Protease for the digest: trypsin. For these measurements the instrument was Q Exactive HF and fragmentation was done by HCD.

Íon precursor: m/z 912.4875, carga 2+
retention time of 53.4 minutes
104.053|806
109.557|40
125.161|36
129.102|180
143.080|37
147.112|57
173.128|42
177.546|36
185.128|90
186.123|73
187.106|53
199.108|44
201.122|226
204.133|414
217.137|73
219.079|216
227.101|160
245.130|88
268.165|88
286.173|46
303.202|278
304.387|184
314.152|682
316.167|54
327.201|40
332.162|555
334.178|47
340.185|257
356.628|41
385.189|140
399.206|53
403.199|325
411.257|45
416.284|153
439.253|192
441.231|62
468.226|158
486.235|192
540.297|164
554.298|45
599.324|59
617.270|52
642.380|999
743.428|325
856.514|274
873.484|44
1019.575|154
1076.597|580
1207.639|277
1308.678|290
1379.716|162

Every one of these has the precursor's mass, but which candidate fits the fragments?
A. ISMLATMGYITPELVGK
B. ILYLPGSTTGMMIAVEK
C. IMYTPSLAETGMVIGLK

(A)

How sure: 0.99
Marked peaks: 104.053: immonium M, 129.102: y1-H2O, 147.112: y1, 173.128: a2, 185.128: int. LA, 186.123: y2-H2O, 187.106: y2-NH3, 199.108: int. TP, 201.122: b2, 204.133: y2, 217.137: int. ML-CO, 219.079: int. SM, 227.101: int. PE, 245.130: int. ML, 286.173: y3-NH3, 303.202: y3, 314.152: b3-H2O, 316.167: int. MLA, 332.162: b3, 334.178: int. GYI, 340.185: int. PEL, 403.199: int. SMLA, 416.284: y4, 439.253: int. PELV, 441.231: int. ITPE, 599.324: b6-H2O, 642.380: y6, 743.428: y7, 856.514: y8, 1019.575: y9, 1076.597: y10, 1207.639: y11, 1308.678: y12, 1379.716: y13